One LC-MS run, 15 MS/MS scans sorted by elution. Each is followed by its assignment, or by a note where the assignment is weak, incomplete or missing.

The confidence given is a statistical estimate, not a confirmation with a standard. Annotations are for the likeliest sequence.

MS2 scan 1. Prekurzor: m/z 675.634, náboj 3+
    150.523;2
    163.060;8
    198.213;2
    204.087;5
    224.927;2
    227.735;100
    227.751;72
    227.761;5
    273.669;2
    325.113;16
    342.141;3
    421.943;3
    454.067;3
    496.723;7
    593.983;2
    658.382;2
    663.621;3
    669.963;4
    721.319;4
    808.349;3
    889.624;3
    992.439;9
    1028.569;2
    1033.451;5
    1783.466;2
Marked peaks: 721.319 = y8, 808.349 = y9, 992.439 = y11, 496.723 = y11++, 1033.451 = b12, 669.963 = precursor-NH3+++
Candidates:
  KDGSGGASGTSQPSSGGGSSNSR: 60%
  something else: 40%

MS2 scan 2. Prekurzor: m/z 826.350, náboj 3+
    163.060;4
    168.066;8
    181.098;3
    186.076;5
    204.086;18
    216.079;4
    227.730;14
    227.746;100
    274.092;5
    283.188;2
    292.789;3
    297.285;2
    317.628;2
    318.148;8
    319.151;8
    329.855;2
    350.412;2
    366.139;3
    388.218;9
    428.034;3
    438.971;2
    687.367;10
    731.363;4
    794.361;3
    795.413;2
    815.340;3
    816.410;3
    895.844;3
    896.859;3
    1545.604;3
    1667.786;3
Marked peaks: 388.218 = y4, 687.367 = y7, 816.410 = y8, 895.844 = b17++
Candidates:
  EGDDVSHTSQGC(+57.02)AESTEPTTPSGK: 60%
  something else: 40%

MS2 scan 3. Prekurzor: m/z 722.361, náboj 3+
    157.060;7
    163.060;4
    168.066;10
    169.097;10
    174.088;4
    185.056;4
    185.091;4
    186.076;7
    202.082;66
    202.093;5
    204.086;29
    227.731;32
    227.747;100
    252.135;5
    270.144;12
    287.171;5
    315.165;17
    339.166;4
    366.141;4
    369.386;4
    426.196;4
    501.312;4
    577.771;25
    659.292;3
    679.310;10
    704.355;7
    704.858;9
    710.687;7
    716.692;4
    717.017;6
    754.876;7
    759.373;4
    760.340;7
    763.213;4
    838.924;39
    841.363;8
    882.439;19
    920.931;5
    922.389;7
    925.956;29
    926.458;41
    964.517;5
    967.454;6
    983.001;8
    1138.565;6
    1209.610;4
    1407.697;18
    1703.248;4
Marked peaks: 501.312 = y4, 1138.565 = y11, 1209.610 = y12, 1407.697 = y14, 704.355 = y14++, 754.876 = y15++, 838.924 = y17++, 882.439 = y18++, 925.956 = y19++, 202.082 = b2, 315.165 = b3, 185.056 = b2-NH3, 174.088 = a2, 287.171 = a3, 252.135 = int(PAT-H2O), 270.144 = int(PAT), 704.858 = y14++ M+1, 926.458 = y19++ M+1
Candidates:
  SNISSPATPTASSSSSTTPTRK: 90%
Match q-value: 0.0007

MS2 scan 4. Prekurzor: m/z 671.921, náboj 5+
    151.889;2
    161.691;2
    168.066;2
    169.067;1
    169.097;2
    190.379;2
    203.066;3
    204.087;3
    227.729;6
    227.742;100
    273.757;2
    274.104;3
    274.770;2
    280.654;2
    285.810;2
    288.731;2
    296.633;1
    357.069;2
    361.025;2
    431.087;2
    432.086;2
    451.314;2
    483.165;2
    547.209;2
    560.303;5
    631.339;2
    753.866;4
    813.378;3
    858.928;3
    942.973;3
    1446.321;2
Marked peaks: 560.303 = y6, 280.654 = y6++, 631.339 = y7, 203.066 = b2, 274.104 = b3, 813.378 = b26+++
Candidates:
  SDAAPAASDSKPSSAEPAPSSKETPAASEAPSSAAK: 60%
  something else: 40%

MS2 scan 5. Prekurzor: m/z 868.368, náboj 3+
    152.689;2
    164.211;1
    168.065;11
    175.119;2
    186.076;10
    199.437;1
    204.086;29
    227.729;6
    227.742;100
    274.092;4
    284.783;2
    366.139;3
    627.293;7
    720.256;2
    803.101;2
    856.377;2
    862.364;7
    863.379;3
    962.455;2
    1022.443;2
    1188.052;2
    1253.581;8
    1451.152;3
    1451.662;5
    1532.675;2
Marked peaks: 175.119 = y1, 863.379 = y7, 962.455 = y8, 1253.581 = y11, 627.293 = y11++, 1022.443 = y18++, 862.364 = precursor-H2O+++
Candidates:
  QTENSTEDADC(+57.02)VPGHVEQNTSER: 60%
  something else: 40%

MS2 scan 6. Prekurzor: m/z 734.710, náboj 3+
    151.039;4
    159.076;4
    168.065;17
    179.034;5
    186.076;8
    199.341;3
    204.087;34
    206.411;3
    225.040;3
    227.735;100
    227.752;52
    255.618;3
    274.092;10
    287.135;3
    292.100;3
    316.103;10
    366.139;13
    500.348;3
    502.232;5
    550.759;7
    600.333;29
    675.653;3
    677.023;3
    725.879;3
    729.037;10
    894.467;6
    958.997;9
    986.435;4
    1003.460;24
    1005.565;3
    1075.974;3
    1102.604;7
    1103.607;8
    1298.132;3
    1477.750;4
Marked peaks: 1005.565 = y10, 1102.604 = y11, 600.333 = y12++, 159.076 = b2, 287.135 = b3, 1003.460 = b9, 502.232 = b9++, 550.759 = b10++, 725.879 = y15-NH3++, 986.435 = b9-NH3, 729.037 = precursor-NH3+++, 1103.607 = y11 M+1
Candidates:
  TGQEYRPGNPPTAAVQTVSTK: 90%
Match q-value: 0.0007

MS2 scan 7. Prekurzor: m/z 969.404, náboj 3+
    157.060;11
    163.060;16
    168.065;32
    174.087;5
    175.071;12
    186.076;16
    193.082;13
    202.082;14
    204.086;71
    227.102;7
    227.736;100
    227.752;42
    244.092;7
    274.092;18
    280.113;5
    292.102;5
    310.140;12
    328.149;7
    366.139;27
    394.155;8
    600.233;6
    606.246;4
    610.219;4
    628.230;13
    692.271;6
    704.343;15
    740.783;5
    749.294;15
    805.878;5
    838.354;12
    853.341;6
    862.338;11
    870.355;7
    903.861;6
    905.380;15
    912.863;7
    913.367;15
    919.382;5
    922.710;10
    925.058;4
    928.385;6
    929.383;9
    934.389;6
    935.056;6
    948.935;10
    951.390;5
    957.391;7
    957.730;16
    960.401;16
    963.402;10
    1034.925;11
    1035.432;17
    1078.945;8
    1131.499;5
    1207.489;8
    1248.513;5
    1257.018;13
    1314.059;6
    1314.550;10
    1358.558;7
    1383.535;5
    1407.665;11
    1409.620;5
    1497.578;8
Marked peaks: 193.082 = y2, 280.113 = y3, 394.155 = y4, 838.354 = y9, 1409.620 = y14, 628.230 = b6, 853.341 = b8, 606.246 = b11++, 1383.535 = b13, 692.271 = b13++, 1497.578 = b14, 749.294 = b14++, 862.338 = b16++, 912.863 = b17++, 1034.925 = b19++, 1207.489 = b23++, 1257.018 = b24++, 610.219 = b6-H2O, 740.783 = b14-NH3++, 903.861 = b17-H2O++, 960.401 = b18-H2O++, 1248.513 = b24-NH3++, 175.071 = a2, 600.233 = a6, 963.402 = precursor-H2O+++, 310.140 = int(PET-H2O), 328.149 = int(PET), 913.367 = b17++ M+1, 1035.432 = b19++ M+1
Candidates:
  SDNSSHPQKDDGDNPETIMSSGNVNSSS: 90%
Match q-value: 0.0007

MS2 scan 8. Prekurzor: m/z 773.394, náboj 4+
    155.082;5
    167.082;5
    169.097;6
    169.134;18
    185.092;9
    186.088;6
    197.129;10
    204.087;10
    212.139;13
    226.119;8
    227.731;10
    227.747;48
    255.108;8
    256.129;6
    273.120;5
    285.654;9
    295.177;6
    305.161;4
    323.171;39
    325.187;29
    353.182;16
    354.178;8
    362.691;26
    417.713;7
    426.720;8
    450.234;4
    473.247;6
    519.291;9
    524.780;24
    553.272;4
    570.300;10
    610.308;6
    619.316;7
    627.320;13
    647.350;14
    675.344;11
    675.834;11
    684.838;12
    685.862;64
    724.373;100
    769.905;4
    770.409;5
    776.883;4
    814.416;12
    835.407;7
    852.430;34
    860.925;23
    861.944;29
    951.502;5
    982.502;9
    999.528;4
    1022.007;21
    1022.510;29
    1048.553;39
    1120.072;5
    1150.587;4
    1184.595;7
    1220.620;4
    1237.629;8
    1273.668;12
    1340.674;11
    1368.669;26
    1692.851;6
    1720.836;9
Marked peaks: 473.247 = y5, 570.300 = y6, 285.654 = y6++, 627.320 = y7, 724.373 = y8, 362.691 = y8++, 852.430 = y9, 426.720 = y9++, 951.502 = y10, 1048.553 = y11, 524.780 = y11++, 1273.668 = y13, 685.862 = y14++, 769.905 = y16++, 861.944 = y18++, 186.088 = b2, 273.120 = b3, 814.416 = b8, 982.502 = b10, 1150.587 = b12, 1237.629 = b13, 619.316 = b13++, 1368.669 = b14, 684.838 = b14++, 776.883 = b16++, 1720.836 = b18, 860.925 = b18++, 1022.007 = b21++, 1120.072 = b23++, 305.161 = y7-H2O++, 835.407 = y9-NH3, 417.713 = y9-H2O++, 255.108 = b3-H2O, 354.178 = b4-H2O, 553.272 = b6-H2O, 610.308 = b13-H2O++, 675.834 = b14-H2O++, 1340.674 = a14, 1692.851 = a18, 155.082 = int(PG), 167.082 = int(PS-H2O), 169.097 = int(PA), 169.134 = int(PV-CO), 185.092 = int(PS), 197.129 = int(PV), 226.119 = int(PQ), 256.129 = int(PAS), 323.171 = int(PPQ), 325.187 = int(QPV), 353.182 = int(PSPA), 450.234 = int(PSPAP), 519.291 = int(PPQPV), 647.350 = int(PPQPVQ), 770.409 = y16++ M+1, 1022.510 = b21++ M+1
Candidates:
  ANSVQASRPAPASMPSPAPPQPVQPGPPGGSR: 99%
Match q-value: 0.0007

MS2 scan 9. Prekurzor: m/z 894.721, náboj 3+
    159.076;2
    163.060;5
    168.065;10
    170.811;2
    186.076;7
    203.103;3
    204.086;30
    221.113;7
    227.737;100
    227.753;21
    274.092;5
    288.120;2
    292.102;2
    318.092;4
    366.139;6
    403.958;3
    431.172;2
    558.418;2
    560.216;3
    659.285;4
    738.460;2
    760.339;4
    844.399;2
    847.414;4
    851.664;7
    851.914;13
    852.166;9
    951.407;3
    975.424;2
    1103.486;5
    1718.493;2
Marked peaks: 221.113 = y2, 951.407 = y9, 318.092 = b3, 431.172 = b4, 560.216 = b5, 659.285 = b6, 760.339 = b7, 975.424 = b9, 1103.486 = b10, 203.103 = y2-H2O
Candidates:
  DSDLEVTSQQPAATC(+57.02)QPSC(+57.02)TGEVTT: 90%
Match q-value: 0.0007

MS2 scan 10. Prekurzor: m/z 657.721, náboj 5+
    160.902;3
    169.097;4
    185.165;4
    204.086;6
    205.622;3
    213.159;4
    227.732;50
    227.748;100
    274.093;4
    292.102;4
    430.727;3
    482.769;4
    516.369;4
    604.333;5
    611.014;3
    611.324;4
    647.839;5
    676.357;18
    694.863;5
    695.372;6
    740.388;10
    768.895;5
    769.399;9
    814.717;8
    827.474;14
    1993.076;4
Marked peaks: 827.474 = y9, 482.769 = y10++, 604.333 = y13++, 647.839 = y14++, 676.357 = y15++, 740.388 = y17++, 768.895 = y18++, 213.159 = b2, 185.165 = a2, 769.399 = y18++ M+1
Candidates:
  VLDGLTASSPGSGSSSGSNSGGAGSGSVHPGGTAGVLR: 60%
  something else: 40%

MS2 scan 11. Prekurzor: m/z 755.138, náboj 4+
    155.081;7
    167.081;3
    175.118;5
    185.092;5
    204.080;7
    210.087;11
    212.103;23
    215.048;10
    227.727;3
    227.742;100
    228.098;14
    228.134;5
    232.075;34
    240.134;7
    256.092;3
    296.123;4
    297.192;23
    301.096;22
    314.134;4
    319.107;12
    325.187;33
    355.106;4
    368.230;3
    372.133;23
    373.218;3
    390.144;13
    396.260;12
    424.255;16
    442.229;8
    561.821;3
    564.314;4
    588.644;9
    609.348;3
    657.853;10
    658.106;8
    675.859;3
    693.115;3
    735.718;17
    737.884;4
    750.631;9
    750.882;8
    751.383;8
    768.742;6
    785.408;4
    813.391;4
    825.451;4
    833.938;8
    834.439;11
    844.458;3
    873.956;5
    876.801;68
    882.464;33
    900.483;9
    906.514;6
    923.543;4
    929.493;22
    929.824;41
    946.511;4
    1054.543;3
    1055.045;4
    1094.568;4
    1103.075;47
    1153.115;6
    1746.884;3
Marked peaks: 175.118 = y1, 373.218 = y3, 923.543 = y8, 561.821 = y10++, 785.408 = y14++, 833.938 = y15++, 882.464 = y16++, 588.644 = y16+++, 946.511 = y17++, 1054.543 = y19++, 1103.075 = y20++, 735.718 = y20+++, 768.742 = y21+++, 825.451 = y23+++, 844.458 = y24+++, 876.801 = y25+++, 900.483 = y26+++, 929.493 = y27+++, 232.075 = b2, 319.107 = b3, 390.144 = b4, 813.391 = b9, 609.348 = y5-NH3, 906.514 = y8-NH3, 1746.884 = y16-NH3, 873.956 = y16-NH3++, 1094.568 = y20-NH3++, 301.096 = b3-H2O, 372.133 = b4-H2O, 204.080 = a2, 750.631 = precursor-H2O++++, 750.882 = precursor-NH3++++, 155.081 = int(PG), 167.081 = int(PS-H2O), 185.092 = int(PS), 212.103 = int(PGG), 228.134 = int(GGL), 296.123 = int(PSE-H2O), 314.134 = int(PSE), 325.187 = int(PGGL), 424.255 = int(KPPT), 442.229 = int(PSEK), 834.439 = y15++ M+1, 929.824 = y27+++ M+1, 1055.045 = y19++ M+1
Candidates:
  AC(+57.02)SAPGGLVPSEKPPTMSQAQPSIPRPTR: 99%
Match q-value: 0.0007

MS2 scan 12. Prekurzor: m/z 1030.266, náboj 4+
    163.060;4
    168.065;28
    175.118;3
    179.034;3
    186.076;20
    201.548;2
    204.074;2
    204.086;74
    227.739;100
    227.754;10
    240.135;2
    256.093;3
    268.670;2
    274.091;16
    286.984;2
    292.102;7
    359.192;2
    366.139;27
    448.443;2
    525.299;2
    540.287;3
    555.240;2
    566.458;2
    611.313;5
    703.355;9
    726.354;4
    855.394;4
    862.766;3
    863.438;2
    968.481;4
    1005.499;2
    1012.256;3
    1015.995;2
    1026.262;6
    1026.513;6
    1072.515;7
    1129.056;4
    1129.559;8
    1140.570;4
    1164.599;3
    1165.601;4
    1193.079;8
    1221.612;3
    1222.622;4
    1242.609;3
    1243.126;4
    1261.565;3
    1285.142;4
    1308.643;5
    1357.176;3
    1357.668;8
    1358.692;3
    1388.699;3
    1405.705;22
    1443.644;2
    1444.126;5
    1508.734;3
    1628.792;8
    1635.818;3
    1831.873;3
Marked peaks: 175.118 = y1, 540.287 = y4, 726.354 = y6, 855.394 = y7, 968.481 = y8, 1164.599 = y10, 1221.612 = y11, 611.313 = y11++, 1308.643 = y12, 1405.705 = y13, 703.355 = y13++, 1072.515 = b22++, 1129.056 = b23++, 1193.079 = b24++, 1242.609 = b25++, 1357.176 = b27++, 256.093 = b3-H2O, 555.240 = b6-H2O, 1129.559 = b23++ M+1, 1165.601 = y10 M+1, 1222.622 = y11 M+1, 1357.668 = b27++ M+1
Candidates:
  DTGLGEKPLPADATEQGHPSAAIQVTQPSGPVLEGEHVER: 90%
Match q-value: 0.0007

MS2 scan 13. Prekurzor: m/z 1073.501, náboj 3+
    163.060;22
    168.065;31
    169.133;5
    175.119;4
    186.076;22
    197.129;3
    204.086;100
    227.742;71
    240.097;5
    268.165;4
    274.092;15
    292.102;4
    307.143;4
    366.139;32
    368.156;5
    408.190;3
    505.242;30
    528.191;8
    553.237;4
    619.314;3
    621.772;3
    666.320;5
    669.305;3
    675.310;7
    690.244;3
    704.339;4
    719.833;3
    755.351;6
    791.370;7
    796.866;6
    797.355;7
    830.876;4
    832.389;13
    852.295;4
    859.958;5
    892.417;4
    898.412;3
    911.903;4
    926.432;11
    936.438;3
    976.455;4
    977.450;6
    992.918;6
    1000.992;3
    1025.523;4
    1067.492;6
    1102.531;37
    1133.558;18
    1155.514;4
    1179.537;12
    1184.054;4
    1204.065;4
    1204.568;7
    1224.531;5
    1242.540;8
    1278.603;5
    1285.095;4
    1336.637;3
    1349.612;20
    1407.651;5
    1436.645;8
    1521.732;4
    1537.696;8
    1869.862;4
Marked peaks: 307.143 = y2, 408.190 = y3, 505.242 = y4, 704.339 = y6, 791.370 = y7, 977.450 = y8, 1349.612 = y12, 675.310 = y12++, 1436.645 = y13, 1537.696 = y14, 669.305 = b6, 797.355 = b7, 898.412 = b8, 1155.514 = b10, 1242.540 = b11, 1869.862 = b18, 1224.531 = b11-H2O, 1067.492 = precursor-H2O+++, 268.165 = int(PVA)
Candidates:
  C(+57.02)PSPNLQTQESPVATATSPTSSWSAQPTC(+57.02)K: 90%
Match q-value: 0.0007

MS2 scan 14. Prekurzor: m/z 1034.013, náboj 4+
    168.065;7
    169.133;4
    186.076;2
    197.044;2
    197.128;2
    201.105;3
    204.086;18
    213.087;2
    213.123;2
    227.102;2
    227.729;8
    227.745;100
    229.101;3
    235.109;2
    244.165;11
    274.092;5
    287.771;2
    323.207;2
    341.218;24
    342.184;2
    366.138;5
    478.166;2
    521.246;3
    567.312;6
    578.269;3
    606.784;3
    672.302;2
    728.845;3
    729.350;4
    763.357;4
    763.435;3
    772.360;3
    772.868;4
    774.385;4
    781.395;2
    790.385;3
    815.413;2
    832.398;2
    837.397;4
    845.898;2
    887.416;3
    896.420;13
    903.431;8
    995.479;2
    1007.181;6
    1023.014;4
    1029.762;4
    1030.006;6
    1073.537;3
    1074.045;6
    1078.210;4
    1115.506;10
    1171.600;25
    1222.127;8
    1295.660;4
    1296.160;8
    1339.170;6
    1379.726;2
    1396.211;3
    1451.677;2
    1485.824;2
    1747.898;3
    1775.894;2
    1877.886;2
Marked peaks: 244.165 = y2, 341.218 = y3, 567.312 = y5, 763.435 = y7, 1023.014 = y20++, 1073.537 = y21++, 1171.600 = y23++, 781.395 = y23+++, 1222.127 = y24++, 1295.660 = y25++, 1339.170 = y26++, 521.246 = b5, 578.269 = b6, 774.385 = b8, 903.431 = b9, 1115.506 = b11, 606.784 = b12++, 672.302 = b13++, 728.845 = b14++, 772.360 = b15++, 845.898 = b16++, 896.420 = b17++, 323.207 = y3-H2O, 763.357 = b15-H2O++, 887.416 = b17-H2O++, 1029.762 = precursor-NH3++++, 169.133 = int(PV-CO), 197.128 = int(PV), 201.105 = int(PM-CO), 213.087 = int(PD), 227.102 = int(EP), 229.101 = int(PM), 235.109 = int(SF), 342.184 = int(PML), 729.350 = b14++ M+1, 772.868 = b15++ M+1, 1030.006 = precursor-NH3++++ M+1, 1074.045 = y21++ M+1, 1296.160 = y25++ M+1
Candidates:
  APSHQGPVEPDPMLSFTPVTLQSRPEPSSGDGAPVPEPPK: 90%
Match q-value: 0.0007

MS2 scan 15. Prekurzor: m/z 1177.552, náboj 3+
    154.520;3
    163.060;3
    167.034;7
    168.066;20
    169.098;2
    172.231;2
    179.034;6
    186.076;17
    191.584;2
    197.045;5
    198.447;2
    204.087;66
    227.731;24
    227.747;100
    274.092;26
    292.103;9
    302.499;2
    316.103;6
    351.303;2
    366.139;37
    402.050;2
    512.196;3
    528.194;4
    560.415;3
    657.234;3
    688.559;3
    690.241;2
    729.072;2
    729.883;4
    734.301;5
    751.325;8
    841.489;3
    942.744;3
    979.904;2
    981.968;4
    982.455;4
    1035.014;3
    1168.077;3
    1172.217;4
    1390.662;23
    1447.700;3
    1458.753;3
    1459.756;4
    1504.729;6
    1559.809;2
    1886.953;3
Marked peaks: 841.489 = y8, 1458.753 = y15, 729.883 = y15++, 1559.809 = y16, 1886.953 = y19, 1390.662 = y27++, 751.325 = b7, 734.301 = b7-NH3, 1459.756 = y15 M+1
Candidates:
  SGSEYNLPAFMSLC(+57.02)SPTETPSGSSTTPSSGRPLK: 60%
  something else: 40%

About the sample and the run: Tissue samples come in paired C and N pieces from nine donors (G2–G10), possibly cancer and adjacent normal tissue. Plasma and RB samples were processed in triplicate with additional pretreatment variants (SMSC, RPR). Digested with trypsin. Note that fragmentation was by HCD.